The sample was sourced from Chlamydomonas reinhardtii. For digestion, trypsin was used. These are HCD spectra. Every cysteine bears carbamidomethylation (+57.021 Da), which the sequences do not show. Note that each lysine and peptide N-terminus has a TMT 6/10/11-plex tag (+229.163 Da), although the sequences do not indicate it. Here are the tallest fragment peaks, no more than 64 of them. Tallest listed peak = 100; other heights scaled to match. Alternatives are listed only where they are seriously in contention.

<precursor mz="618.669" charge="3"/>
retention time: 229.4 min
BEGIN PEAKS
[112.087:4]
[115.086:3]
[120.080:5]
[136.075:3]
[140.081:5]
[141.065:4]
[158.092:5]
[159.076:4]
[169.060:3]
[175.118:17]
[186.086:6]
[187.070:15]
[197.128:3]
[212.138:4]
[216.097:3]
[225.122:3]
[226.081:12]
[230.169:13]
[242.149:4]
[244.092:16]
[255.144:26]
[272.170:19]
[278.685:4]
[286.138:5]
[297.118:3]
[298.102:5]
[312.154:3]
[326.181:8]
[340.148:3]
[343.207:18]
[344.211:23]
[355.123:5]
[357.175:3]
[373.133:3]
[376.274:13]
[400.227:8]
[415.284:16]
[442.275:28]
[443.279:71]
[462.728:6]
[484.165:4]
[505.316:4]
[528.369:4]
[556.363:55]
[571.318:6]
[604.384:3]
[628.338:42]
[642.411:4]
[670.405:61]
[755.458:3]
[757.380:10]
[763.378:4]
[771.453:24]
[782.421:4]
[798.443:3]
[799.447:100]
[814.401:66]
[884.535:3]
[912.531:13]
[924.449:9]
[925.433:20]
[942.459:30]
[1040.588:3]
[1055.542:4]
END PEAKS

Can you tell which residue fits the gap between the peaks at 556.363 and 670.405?
The peaks are 114.042 apart, matching asparagine (N) with residue mass 114.043.

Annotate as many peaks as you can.
y1: 175.118
y2: 272.170
y3: 343.207
y4: 442.275
y5: 571.318
y6: 628.338
y7: 757.380
y8: 814.401
y9: 942.459
y10: 1055.542
b1: 344.211
b2: 443.279
b3: 556.363
b4: 670.405
b5: 799.447
b6: 912.531
b7: 1040.588
y1-17: 158.092
y2-17: 255.144
y3-17: 326.181
y9-18: 924.449
y9-17: 925.433
y9-18^2+: 462.728
b5-17: 782.421
a2: 415.284
a3: 528.369
a4: 642.411
a5: 771.453
a6: 884.535
internal GE-28: 159.076
internal GE-18: 169.060
internal QG: 186.086
internal GE: 187.070
internal NE-28: 216.097
internal NE-18: 226.081
internal LQ: 242.149
internal NE: 244.092
internal GEV: 286.138
internal INE: 357.175
internal GEGE: 373.133
immonium R-17: 112.087
cleaved tag: 230.169

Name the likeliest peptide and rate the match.
1) NVINELQGEGEVAPR	high, 99%

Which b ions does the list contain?
b1, b2, b3, b4, b5, b6 and b7.

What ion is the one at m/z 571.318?
m/z 571.318 is assigned as y5, that is, the last 5 residues (EVAPR), charge 1+.

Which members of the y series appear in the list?
y1, y2, y3, y4, y5, y6, y7, y8, y9 and y10.